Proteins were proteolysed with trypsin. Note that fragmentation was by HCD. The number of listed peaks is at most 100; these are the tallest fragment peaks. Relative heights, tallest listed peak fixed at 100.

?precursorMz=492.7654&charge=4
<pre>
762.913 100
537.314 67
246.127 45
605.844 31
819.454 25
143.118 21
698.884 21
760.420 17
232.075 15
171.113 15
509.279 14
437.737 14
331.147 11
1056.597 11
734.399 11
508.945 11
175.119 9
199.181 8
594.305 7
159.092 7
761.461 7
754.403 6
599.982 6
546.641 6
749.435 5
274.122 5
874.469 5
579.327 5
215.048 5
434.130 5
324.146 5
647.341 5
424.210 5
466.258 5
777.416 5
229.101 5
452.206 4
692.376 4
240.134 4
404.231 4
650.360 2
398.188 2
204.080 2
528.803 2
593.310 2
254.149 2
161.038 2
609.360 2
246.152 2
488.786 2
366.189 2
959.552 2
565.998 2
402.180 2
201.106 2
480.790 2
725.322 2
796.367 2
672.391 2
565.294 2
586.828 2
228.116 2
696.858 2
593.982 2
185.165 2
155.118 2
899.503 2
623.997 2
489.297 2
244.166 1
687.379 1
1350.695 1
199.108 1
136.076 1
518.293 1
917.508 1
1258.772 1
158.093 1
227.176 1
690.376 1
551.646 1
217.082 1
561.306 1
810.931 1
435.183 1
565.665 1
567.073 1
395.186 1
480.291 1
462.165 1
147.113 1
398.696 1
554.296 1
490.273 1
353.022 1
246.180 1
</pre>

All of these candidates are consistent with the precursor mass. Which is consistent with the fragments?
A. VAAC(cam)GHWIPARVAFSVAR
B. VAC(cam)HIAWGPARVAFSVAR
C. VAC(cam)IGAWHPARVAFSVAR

Answer: C
Tally of matched b and y ions: 10 for A, 12 for B and 18 for C.

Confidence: 99%
Interpreted peaks: 762.913 (y14^2), 537.314 (y10^2), 246.127 (int. C(cam)I-28), 605.844 (y11^2), 819.454 (y15^2), 143.118 (a2), 698.884 (y12^2), 232.075 (int. AC(cam)), 171.113 (b2), 509.279 (y14^3+i), 331.147 (b3), 1056.597 (y10-17), 734.399 (y13^2), 508.945 (y14^3), 175.119 (y1), 159.092 (imm(W)), 754.403 (y14-17^2), 599.982 (y16^3), 546.641 (y15^3), 749.435 (y7), 274.122 (int. C(cam)I), 579.327 (y5), 324.146 (int. WH), 466.258 (y12^3), 452.206 (int. GAWH), 404.231 (y11^3), 650.360 (y6), 204.080 (int. AC(cam)-28), 528.803 (y10-17^2), 488.786 (y9^2), 402.180 (int. AC(cam)IG), 158.093 (y1-17), 690.376 (y12-17^2), 395.186 (int. AWH)